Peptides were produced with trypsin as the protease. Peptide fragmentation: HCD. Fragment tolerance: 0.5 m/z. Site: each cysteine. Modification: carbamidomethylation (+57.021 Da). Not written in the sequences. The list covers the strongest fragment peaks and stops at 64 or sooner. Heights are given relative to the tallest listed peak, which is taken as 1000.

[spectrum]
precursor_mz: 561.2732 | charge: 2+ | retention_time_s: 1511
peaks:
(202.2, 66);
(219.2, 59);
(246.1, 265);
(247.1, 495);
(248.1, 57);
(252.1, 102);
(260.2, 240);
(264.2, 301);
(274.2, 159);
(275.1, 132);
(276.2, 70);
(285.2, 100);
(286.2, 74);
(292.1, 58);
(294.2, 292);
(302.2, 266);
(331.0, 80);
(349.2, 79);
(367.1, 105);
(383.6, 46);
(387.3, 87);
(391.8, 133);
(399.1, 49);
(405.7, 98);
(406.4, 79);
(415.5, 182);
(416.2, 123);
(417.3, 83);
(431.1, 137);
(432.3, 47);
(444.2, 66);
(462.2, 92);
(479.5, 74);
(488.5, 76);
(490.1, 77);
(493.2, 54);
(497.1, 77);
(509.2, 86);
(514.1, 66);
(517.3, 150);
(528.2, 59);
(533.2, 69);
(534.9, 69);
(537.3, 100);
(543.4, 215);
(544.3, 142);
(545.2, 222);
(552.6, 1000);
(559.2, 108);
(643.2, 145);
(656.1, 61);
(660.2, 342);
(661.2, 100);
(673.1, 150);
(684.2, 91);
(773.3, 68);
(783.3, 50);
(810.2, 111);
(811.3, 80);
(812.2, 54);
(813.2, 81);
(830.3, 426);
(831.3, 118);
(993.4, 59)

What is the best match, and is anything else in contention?
QYGLDNHFK - secure, 99%

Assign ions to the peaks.
a_2 (264.2), b_2 (292.1), y_2 (294.2), b_3-H2O (331.0), y_6 2+ (387.3), y_3 (431.1), y_3 13C (432.3), b_4-H2O (444.2), b_4 (462.2), y_8 2+ (497.1), y_4-NH3 (528.2), y_4 (545.2), prec-H2O 2+ (552.6), b_5-H2O (559.2), y_5-NH3 (643.2), y_5 (660.2), y_5 13C (661.2), b_6-H2O (673.1), y_6 (773.3), b_7-H2O (810.2), y_7 (830.3), y_7 13C (831.3), y_8 (993.4)

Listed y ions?
y2, y3, y4, y5, y6, y7 and y8.

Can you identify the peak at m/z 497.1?
At m/z 497.1 the ion is y_8 2+, which denotes the last 8 residues (YGLDNHFK), charge 2+.

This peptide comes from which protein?
Xylose isomerase (xylA, P0CI80), residues 262 to 270.

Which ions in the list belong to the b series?
b2 and b4.